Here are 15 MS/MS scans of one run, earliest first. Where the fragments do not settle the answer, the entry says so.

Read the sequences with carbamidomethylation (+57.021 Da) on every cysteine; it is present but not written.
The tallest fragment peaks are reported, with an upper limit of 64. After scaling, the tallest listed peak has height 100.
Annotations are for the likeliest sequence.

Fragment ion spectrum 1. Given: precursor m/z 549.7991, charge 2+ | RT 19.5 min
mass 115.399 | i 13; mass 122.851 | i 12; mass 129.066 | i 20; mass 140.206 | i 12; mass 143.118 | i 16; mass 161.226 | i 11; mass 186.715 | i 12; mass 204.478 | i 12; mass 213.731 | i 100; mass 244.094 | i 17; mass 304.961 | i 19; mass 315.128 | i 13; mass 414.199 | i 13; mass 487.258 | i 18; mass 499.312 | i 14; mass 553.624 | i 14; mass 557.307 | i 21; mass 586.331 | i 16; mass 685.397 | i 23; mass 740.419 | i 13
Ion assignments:
- y5+, 487.258
- y6+, 586.331
- y7+, 685.397
- b2+, 129.066
- b4+, 315.128
- b5+, 414.199
- internal-GAD, 244.094
Ranking: {"AGADVVVGTPGR": 0.90}

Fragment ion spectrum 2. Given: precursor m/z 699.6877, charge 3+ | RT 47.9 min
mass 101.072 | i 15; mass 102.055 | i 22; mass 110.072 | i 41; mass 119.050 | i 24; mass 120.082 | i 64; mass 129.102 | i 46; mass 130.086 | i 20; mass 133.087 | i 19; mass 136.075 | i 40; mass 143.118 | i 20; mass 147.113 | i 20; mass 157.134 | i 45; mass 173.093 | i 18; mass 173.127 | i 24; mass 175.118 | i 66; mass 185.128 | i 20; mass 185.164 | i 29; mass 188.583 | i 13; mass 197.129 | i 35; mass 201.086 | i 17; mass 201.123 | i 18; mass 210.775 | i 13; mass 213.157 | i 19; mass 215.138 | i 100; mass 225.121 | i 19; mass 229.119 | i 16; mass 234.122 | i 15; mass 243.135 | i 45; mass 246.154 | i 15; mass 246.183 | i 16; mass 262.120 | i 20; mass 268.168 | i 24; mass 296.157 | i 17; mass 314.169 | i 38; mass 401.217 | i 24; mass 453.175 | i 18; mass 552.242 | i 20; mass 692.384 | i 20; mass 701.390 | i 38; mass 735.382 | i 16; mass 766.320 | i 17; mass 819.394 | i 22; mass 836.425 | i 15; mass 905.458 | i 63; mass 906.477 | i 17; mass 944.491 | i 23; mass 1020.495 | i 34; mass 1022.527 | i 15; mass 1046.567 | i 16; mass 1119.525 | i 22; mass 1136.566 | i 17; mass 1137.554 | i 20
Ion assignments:
- y1+, 147.113
- y2+, 246.183
- y9+, 905.458
- y10+, 1020.495
- b2+, 243.135
- b3+, 314.169
- y1-H2O+, 129.102
- y1-NH3+, 130.086
- b2-H2O+, 225.121
- b3-H2O+, 296.157
- a1+, 102.055
- a2+, 215.138
- internal-ADEH, 453.175
- imm. H, 110.072
- imm. F, 120.082
Ranking: {"ELAIVADEHVDPEFGTGAVK": 0.90}

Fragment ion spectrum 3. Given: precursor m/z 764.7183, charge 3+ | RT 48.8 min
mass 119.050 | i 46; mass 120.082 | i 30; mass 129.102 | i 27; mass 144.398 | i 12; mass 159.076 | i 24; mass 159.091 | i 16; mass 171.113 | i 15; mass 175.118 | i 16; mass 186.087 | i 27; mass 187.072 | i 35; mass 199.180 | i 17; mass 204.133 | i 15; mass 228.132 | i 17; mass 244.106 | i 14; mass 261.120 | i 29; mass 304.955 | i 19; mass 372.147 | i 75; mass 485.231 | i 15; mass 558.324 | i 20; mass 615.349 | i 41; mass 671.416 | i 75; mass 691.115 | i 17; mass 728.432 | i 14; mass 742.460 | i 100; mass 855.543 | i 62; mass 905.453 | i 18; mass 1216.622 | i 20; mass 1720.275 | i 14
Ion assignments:
- y2+, 204.133
- y6+, 558.324
- y7+, 615.349
- y8+, 728.432
- b3+, 228.132
- y1-H2O+, 129.102
- imm. F, 120.082
Ranking: {"AGVSDPNRPTGAFM(ox)FLGPTGVGK": 0.60, "other": 0.40}

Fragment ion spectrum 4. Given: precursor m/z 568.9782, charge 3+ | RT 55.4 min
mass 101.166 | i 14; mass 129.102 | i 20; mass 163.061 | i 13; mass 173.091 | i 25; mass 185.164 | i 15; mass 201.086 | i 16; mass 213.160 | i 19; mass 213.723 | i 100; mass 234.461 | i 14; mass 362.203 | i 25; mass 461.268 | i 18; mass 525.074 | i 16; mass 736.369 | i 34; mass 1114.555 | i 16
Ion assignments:
- y4+, 362.203
- y5+, 461.268
- y8+, 736.369
- b3++, 173.091
- y1-H2O+, 129.102
Ranking: {"DKTIVALDLGSMVAGSK": 0.90}

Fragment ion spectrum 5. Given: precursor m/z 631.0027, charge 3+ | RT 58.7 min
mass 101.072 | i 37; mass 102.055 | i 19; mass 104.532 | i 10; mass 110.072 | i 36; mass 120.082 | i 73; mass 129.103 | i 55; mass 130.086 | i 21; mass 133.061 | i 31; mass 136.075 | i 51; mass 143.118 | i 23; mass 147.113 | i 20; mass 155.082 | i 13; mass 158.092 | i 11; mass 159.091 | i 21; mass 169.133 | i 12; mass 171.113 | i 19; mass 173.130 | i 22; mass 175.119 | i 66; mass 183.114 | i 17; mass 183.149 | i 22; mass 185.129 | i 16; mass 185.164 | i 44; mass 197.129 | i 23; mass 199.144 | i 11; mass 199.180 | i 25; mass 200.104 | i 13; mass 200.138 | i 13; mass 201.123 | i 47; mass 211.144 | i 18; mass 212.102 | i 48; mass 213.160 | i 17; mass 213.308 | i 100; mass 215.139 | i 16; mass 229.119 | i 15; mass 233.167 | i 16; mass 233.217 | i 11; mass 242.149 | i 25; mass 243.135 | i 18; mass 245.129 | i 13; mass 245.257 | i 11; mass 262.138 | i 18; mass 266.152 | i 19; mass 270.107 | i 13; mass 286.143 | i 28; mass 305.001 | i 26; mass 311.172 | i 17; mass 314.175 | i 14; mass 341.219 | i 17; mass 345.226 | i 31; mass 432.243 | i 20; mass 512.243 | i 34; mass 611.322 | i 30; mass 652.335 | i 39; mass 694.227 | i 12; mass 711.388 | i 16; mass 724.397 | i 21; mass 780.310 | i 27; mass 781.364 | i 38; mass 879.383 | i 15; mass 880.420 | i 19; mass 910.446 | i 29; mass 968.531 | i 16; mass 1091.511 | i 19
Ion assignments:
- y1+, 147.113
- y2+, 262.138
- y4+, 432.243
- y6+, 652.335
- y7+, 781.364
- b2+, 213.160
- b3+, 341.219
- y1-H2O+, 129.103
- y1-NH3+, 130.086
- a2+, 185.164
- internal-AIG, 242.149
- internal-VEG, 286.143
- internal-PNV, 311.172
- imm. Q, 101.072
- imm. E, 102.055
- imm. F, 120.082
- imm. Y, 136.075
Ranking: {"VLQAIGFAPNVEGYGLDK": 0.90}

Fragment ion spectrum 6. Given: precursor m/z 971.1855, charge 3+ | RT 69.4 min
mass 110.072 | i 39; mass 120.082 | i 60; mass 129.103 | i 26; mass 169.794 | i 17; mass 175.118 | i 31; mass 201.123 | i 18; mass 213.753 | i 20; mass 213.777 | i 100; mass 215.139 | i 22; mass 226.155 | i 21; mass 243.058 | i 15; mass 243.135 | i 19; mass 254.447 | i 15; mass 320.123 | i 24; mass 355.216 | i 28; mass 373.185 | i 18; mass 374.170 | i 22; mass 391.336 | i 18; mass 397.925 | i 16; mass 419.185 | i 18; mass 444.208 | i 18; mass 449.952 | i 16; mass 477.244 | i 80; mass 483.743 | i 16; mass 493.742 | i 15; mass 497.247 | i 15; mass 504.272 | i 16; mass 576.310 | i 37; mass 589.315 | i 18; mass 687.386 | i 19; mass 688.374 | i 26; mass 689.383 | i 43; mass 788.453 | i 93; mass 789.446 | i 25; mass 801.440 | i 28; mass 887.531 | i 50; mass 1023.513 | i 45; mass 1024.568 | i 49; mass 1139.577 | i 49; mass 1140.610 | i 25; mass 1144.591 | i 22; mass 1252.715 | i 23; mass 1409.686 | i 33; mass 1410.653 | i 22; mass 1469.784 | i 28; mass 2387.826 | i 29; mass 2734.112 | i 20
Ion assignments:
- y1+, 175.118
- y5+, 477.244
- y6+, 576.310
- y7+, 689.383
- y8+, 788.453
- y9+, 887.531
- y12+, 1252.715
- b2+, 226.155
- b6+, 687.386
- b11+, 1144.591
- b3-H2O+, 355.216
- internal-PFQ, 373.185
- imm. H, 110.072
- imm. F, 120.082
Ranking: {"KPFQSVIADTGISVSEIDHVVLVGGSTR": 0.90}

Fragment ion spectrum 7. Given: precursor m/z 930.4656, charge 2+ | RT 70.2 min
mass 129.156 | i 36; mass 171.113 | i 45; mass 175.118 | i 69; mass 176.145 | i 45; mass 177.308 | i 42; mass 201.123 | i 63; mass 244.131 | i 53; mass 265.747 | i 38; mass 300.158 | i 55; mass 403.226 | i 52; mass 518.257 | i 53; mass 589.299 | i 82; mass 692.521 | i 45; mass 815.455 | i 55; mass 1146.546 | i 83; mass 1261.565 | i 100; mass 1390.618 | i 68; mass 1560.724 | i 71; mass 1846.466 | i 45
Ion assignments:
- y1+, 175.118
- y3+, 403.226
- y4+, 518.257
- y5+, 589.299
- y7+, 815.455
- y10+, 1146.546
- y11+, 1261.565
- y12+, 1390.618
- y14+, 1560.724
- b2+, 201.123
- internal-GL, 171.113
Ranking: {"ISVGLEDTDDLIADIDR": 0.99}

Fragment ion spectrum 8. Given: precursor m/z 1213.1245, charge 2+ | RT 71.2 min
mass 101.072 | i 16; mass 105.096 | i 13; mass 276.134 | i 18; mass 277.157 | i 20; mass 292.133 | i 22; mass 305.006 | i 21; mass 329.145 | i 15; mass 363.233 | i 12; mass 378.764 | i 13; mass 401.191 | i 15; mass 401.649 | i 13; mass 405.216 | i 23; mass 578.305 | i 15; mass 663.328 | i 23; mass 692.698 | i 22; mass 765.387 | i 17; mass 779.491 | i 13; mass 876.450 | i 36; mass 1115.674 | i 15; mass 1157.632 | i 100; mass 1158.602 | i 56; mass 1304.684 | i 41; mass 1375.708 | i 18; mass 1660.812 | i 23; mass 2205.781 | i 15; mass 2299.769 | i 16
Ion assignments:
- y6+, 663.328
- y8+, 876.450
- y11+, 1157.632
- y12+, 1304.684
- y13+, 1375.708
- b2+, 277.157
- b3+, 405.216
- b7+, 765.387
- internal-QF, 276.134
- internal-YQ, 292.133
- internal-VND, 329.145
- imm. Q, 101.072
Ranking: {"LYQFAAAGDLAFPAINVNDSVTK": 0.90}

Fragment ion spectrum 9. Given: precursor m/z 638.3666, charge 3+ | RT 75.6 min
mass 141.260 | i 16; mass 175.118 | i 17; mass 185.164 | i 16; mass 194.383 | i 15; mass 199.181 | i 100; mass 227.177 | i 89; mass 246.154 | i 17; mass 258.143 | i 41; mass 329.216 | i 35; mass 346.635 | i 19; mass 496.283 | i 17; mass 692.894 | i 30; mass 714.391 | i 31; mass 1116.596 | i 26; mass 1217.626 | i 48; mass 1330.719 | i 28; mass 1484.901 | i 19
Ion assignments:
- y1+, 175.118
- y2+, 246.154
- y6+, 714.391
- y10+, 1116.596
- y11+, 1217.626
- y12+, 1330.719
- b2+, 227.177
- a2+, 199.181
- internal-SGI, 258.143
Ranking: {"ILVSGIITDSSIAFHIAR": 0.90}

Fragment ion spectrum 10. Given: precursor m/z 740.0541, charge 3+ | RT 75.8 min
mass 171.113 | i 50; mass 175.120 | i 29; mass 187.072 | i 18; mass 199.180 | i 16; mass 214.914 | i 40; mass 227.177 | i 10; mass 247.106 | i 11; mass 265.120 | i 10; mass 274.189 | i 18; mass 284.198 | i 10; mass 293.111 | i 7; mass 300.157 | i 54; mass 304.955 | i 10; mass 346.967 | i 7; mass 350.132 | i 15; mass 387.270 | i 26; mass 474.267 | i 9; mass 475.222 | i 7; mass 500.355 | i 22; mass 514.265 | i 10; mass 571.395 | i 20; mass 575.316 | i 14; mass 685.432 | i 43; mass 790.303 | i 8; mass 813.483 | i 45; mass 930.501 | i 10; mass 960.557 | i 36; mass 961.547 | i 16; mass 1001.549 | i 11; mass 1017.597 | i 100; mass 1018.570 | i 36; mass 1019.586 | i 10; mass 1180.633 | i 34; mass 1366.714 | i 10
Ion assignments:
- y1+, 175.120
- y2+, 274.189
- y4+, 474.267
- y5+, 575.316
- y9+, 930.501
- y10+, 1001.549
- b2+, 227.177
- b3+, 284.198
- a2+, 199.180
Ranking: {"LIGAPPGYVGYEAGGQLTEAVR": 0.90}
Probably co-isolated: LGEYGFQNALIVR [z=2] - b2+ 171.113, b3+ 300.157, y4+ 500.355, y5+ 571.395, y12+ 1366.714

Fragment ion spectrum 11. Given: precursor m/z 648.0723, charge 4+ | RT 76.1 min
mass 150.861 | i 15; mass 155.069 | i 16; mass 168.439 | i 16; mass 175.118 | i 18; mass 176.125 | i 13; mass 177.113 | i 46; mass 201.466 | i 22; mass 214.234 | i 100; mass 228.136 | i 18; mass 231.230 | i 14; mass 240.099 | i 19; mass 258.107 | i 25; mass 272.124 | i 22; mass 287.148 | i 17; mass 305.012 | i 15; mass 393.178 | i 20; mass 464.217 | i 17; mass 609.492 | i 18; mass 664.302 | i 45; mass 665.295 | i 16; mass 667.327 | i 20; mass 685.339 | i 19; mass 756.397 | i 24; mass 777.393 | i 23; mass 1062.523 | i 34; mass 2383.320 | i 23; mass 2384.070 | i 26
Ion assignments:
- y3+, 393.178
- y4+, 464.217
- y6+, 664.302
- y7+, 777.393
- y10+, 1062.523
- b2+, 258.107
- b7+, 685.339
- b8+, 756.397
- b2-H2O+, 240.099
- internal-AEA, 272.124
Ranking: {"EQIAATAAISAGDQSIGDLIAEAMDK": 0.90}

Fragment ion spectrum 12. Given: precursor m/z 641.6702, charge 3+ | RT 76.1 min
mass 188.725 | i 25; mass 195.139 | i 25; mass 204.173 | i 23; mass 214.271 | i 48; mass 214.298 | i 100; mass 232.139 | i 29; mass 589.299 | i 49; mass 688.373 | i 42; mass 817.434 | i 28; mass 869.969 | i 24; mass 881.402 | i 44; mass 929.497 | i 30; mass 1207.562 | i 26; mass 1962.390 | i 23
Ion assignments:
- y2+, 232.139
- y5+, 589.299
- y6+, 688.373
- y8+, 929.497
- b8+, 881.402
Ranking: {"AHPDVFDVLLQVLDEGR": 0.90}

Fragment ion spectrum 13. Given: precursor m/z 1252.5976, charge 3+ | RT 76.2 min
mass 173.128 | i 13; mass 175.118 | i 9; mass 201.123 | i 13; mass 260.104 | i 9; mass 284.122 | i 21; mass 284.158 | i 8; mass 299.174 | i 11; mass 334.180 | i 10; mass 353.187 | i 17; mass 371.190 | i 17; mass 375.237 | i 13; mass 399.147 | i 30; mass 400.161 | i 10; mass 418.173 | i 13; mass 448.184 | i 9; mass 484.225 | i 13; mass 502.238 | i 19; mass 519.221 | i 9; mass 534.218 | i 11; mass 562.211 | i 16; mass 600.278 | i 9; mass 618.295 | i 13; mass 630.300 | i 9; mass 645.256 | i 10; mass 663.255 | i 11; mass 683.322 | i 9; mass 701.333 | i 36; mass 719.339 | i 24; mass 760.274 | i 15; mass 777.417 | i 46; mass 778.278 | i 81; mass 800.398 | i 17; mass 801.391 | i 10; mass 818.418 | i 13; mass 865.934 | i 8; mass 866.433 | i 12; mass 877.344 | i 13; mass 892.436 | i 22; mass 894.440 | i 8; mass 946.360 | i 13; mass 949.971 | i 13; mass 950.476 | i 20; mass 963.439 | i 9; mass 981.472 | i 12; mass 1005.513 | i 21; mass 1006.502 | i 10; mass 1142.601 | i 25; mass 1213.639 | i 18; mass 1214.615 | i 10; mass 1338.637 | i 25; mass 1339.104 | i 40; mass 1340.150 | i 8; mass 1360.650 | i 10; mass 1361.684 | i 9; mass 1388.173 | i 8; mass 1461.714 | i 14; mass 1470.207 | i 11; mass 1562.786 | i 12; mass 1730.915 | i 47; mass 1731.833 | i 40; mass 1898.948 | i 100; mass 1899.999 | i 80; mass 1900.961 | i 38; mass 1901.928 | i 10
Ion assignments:
- y1+, 175.118
- y3+, 375.237
- y7+, 777.417
- y8+, 892.436
- y9+, 1005.513
- y10+, 1142.601
- y11+, 1213.639
- y13+, 1461.714
- y14+, 1562.786
- y16++, 865.934
- y18+, 1898.948
- y18++, 949.971
- y25++, 1338.637
- y26++, 1388.173
- b2+, 201.123
- b7+, 719.339
- b8+, 818.418
- b9+, 981.472
- b3-H2O+, 284.158
- b4-H2O+, 371.190
- b5-H2O+, 502.238
- b6-H2O+, 630.300
- b7-H2O+, 701.333
- b8-H2O+, 800.398
- b8-NH3+, 801.391
- a2+, 173.128
- internal-MQ, 260.104
- internal-PAD, 284.122
- internal-QAV, 299.174
- internal-SMQA, 418.173
- internal-TSMQ, 448.184
- internal-PADDY, 562.211
- y16++ M+1, 866.433
- y18++ M+1, 950.476
Ranking: {"SITSMQAVYVPADDYTDPAPATTFAHLDATTELSR": 0.90}

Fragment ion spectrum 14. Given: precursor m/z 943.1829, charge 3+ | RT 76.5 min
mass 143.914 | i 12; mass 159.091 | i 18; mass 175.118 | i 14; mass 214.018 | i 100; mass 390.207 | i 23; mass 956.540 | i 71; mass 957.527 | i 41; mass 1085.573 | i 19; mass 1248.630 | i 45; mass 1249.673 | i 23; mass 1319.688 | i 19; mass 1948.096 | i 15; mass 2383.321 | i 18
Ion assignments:
- y1+, 175.118
- y4+, 390.207
- y9+, 956.540
- y10+, 1085.573
- y11+, 1248.630
- y12+, 1319.688
- imm. W, 159.091
Ranking: {"GSLAGLLAEQIGSVVIAYEPVWAIGTGR": 0.60, "other": 0.40}

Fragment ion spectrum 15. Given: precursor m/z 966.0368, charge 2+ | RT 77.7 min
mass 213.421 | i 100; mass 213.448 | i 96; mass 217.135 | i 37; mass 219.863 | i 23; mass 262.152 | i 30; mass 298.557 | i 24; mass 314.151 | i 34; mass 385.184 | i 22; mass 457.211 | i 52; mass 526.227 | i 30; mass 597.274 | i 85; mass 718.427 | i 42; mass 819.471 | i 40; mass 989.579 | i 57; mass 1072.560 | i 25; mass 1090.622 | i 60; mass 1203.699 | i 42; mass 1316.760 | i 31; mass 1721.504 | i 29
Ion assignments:
- y2+, 262.152
- y6+, 718.427
- y7+, 819.471
- y9+, 989.579
- y10+, 1090.622
- y11+, 1203.699
- b4+, 457.211
- b5-H2O+, 526.227
- b6-H2O+, 597.274
Ranking: {"(pyro)-QTPFSAIITGLTPFLVSR": 0.90}

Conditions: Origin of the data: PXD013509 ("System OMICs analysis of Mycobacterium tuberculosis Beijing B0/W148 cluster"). Organism: Mycobacterium tuberculosis. Cells grown statically in Middlebrook 7H9 with OADC, bead-beating lysis, SDS/DTT, 1D SDS-PAGE, in-gel trypsin digestion (fractionated or total load), C18 cleanup; nano-LC C18 with Q Exactive HF, data-dependent top-25 HCD. Recorded for this sample: material: cells; medium: Middlebrook 7H9 with OADC; extract: whole-cell lysate, in-gel trypsin digest. Protease for the digest: trypsin.